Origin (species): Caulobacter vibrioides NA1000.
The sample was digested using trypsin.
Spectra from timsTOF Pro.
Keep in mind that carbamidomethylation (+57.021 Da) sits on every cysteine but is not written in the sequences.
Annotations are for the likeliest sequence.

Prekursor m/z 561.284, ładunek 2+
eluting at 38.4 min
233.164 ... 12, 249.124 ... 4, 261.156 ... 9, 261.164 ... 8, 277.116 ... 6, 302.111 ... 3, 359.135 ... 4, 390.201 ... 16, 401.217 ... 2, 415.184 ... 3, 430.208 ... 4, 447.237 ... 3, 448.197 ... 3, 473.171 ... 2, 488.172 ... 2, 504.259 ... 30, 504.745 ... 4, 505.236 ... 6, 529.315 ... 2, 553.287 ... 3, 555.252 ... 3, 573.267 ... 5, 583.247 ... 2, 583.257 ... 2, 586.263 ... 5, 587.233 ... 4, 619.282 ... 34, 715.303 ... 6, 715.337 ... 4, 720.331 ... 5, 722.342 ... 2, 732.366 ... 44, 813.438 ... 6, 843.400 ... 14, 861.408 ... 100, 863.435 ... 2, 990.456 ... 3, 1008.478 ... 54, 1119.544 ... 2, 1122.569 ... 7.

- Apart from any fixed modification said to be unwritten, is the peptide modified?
  No, there is none to report.

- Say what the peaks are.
  261.156 [y2]; 447.237 [y3]; 504.259 [y4]; 619.282 [y5]; 732.366 [y6]; 1008.478 [y8]; 504.745 [y8++]; 261.164 [b2]; 390.201 [b3]; 861.408 [b7]; 430.208 [y3-NH3]; 715.337 [y6-NH3]; 990.456 [y8-H2O]; 843.400 [b7-H2O]; 233.164 [a2]; 249.124 [FE-CO internal]; 277.116 [FE internal]; 359.135 [DGW internal]; 415.184 [ELDG internal]

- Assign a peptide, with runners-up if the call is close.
  1) IFELDGWNK, confident

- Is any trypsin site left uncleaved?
  No missed cleavages.

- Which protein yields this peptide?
  Probable glycine dehydrogenase (decarboxylating) subunit 2 (gcvPB, Q9A354), residues 36 to 44.

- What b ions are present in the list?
  b2, b3 and b7.